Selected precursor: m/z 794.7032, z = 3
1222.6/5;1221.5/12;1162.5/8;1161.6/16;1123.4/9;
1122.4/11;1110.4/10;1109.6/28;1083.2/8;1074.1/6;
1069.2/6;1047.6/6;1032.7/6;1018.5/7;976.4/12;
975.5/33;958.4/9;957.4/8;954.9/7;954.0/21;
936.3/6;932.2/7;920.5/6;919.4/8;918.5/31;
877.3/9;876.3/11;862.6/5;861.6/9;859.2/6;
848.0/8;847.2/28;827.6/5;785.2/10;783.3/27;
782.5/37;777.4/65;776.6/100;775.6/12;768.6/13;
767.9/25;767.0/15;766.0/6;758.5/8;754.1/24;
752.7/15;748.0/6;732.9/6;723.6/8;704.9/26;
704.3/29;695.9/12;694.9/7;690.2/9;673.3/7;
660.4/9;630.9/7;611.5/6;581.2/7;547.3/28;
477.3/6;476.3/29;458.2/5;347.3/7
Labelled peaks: y3 at 347.3, y4-H2O at 458.2, y4 at 476.3, y4 isotope at 477.3, y5 at 547.3, b11 2+ at 611.5, y11 2+ at 630.9, y6 at 660.4, b7-NH3 at 673.3, b7 at 690.2, y12 2+ at 704.3, b13 2+ at 732.9, y13 2+ at 754.1, y14 2+ at 847.2, b8 at 876.3, y8 at 918.5, y8 isotope at 919.4, b17 2+ at 954.0, b9-H2O at 957.4, b9-NH3 at 958.4, b9 at 975.5, b9 isotope at 976.4, b18 2+ at 1018.5, y18 2+ at 1032.7, y9 at 1047.6, y19-H2O 2+ at 1074.1, y19 2+ at 1083.2, b20-H2O 2+ at 1109.6, b10 at 1122.4, b10 isotope at 1123.4, y10 at 1161.6, y10 isotope at 1162.5, b11 at 1221.5, b11 isotope at 1222.6
Putative IDs:
* GC[+57.0215]TGENAWVFVNEEEIAETVK (0.99)
Modifications: carbamidomethylation on C2
Formula: C103H156N26O37S
Bonds covered: 13 of 20
Measured neutral mass: 2381.088 Da
Order not shown by the fragments: G1-C2, G4-A7, T19-K21

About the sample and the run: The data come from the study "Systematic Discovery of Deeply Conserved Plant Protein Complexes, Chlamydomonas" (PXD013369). Sample source (organism): Chlamydomonas reinhardtii. Recorded for this sample: run type: fraction series; strain: UTEX 2337 (cell wall-less); material: whole cells; extract: nuclear extract (CelLytic PN kit); method: size exclusion fractionation (BioSep-SEC-s4000), Orbitrap Fusion; fraction: 14. Digestion enzyme: trypsin. The fragment scans are low resolution (about ±0.5 m/z).